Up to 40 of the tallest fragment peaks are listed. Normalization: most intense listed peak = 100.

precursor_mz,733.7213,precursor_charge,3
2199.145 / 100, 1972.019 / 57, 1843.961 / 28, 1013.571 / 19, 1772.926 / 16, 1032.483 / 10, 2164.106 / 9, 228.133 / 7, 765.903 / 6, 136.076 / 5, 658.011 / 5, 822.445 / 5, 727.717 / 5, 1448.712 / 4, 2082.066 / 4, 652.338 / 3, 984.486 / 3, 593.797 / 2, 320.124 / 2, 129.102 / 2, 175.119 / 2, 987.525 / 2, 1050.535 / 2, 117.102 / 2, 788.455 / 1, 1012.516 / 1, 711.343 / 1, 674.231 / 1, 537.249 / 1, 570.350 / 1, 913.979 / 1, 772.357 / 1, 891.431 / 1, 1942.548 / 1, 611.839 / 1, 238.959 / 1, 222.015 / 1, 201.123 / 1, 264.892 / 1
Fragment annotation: none made
Possible identities: no confident match
Observed mass: 2198.142 Da

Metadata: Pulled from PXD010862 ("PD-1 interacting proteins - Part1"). The sample was sourced from Mus musculus. Sample details: material: CD4+ effector T cells; extract: Strep-Tactin affinity purification of PD-1 complexes. The proteins underwent trypsin digestion. MS instrument: Orbitrap Fusion Lumos. Multiply charged fragments may be listed at their singly charged m/z, since the data were charge-deconvoluted.